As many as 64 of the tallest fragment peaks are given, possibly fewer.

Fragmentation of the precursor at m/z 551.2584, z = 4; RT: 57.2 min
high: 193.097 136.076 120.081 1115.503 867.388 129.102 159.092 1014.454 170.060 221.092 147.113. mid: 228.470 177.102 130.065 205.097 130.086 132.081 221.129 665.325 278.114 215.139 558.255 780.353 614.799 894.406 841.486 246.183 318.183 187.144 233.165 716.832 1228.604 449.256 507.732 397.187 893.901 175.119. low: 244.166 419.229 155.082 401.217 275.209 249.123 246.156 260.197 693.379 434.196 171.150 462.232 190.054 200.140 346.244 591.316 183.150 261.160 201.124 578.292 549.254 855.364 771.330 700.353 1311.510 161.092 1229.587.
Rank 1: WTKEEEETRQMYDMVVK
Certainty: 90%
Error: -4.0 ppm
Explained intensity: 27%
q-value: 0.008
Source protein: Inner nuclear membrane protein Man1 (LEMD3, Q9Y2U8)
Species: Homo sapiens
Measured neutral mass: 2201.004 Da
Order not shown by the fragments: W1-K3, E4-R9, Q10-Y12, D13-V15
Peak identities:
129.10  y1-18
130.09  y1-17
136.08  imm. Y
147.11  y1
159.09  imm. W
246.18  y2
397.19  b9^3+
591.32  y5
855.36  b13-17^2+
893.90  y14^2+
894.41  y14^2+ iso1
Likely co-fragmented peptide: GYGFITFSDSECAKK (3+), giving b2 221.09, y2 275.21, b3 278.11, y3 346.24, y4 449.26, y5 578.29, y6 665.33, y7 780.35, y8 867.39, y9 1014.45, y10 1115.50

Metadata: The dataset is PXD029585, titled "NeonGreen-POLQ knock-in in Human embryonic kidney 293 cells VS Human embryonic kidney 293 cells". Species of origin: Homo sapiens. Experimental condition: strain: HEK-293T; material: nuclear extract; extract: mNeonGreen-Trap immunoprecipitation. The peptides result from digestion with trypsin. Setup: Orbitrap Exploris 480, HCD.